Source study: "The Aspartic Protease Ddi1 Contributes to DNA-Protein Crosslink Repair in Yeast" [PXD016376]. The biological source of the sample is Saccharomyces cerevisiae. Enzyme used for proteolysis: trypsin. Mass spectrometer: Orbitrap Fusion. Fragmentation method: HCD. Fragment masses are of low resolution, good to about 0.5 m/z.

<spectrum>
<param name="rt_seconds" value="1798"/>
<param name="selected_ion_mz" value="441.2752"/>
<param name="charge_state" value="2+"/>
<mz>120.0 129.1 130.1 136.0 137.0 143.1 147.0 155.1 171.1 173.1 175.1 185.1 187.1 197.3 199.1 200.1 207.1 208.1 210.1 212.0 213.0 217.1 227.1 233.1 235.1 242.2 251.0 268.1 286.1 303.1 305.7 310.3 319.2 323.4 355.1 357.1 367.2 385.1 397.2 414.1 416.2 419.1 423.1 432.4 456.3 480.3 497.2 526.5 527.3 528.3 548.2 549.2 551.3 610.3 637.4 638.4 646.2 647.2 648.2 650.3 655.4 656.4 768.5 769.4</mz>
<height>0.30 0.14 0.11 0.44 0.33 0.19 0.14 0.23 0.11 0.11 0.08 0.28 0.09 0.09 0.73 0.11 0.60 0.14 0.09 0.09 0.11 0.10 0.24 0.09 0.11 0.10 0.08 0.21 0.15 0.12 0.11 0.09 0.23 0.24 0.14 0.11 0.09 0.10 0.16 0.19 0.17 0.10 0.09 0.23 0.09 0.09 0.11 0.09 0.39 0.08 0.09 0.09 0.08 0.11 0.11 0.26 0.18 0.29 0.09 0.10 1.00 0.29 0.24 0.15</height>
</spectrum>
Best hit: ILQIQTR(+10.01) (confidence 99%)
Calculated mass: 880.5370 Da; Mass error: -1.3 ppm; Protein's organism: Saccharomyces cerevisiae; Observed mass: 880.536 Da; Stretches of unproven order: none
Peak assignments:
185.1,y(1)
199.1,a(2)
227.1,b(2)
268.1,y(2)-H2O
286.1,y(2)
355.1,b(3)
397.2,y(3)-NH3
414.1,y(3)
432.4,precursor-H2O^2
527.3,y(4)
528.3,y(4) iso1
637.4,y(5)-H2O
638.4,y(5)-NH3
655.4,y(5)
656.4,y(5) iso1
768.5,y(6)
769.4,y(6) iso1